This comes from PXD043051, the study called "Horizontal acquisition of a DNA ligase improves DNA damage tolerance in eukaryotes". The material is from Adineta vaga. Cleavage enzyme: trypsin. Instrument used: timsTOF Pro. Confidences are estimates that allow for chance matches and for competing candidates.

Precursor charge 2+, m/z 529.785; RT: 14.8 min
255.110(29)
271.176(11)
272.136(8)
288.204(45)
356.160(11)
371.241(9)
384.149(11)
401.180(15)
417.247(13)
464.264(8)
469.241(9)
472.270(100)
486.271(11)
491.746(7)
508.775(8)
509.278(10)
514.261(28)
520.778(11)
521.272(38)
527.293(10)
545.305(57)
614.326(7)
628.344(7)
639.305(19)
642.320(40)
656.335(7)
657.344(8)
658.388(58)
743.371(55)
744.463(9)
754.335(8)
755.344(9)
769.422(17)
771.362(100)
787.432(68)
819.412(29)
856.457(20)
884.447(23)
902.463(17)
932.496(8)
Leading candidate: DREIQELR - 0.99
Molecular formula: C43H75N15O16 | Monoisotopic mass: 1057.5516 Da | Matched intensity: 82% | Cleavages seen: 7 of 7 | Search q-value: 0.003 | Observed mass: 1057.555 Da | Residues whose order the peaks leave open: none
Assigned peaks: 472.270 = y7++, 771.362 = b6, 787.432 = y6, 658.388 = y5, 545.305 = y4, 743.371 = a6, 288.204 = y2, 642.320 = b5, 521.272 = parent-NH3++, 255.110 = b2-NH3, 514.261 = b4, 884.447 = b7, 856.457 = a7, 769.422 = y6-H2O, 401.180 = b3, 417.247 = y3, 384.149 = b3-NH3, 486.271 = a4, 520.778 = parent-H2O++, 271.176 = y2-NH3, 527.293 = y4-H2O, 754.335 = b6-NH3, 272.136 = b2, 614.326 = a5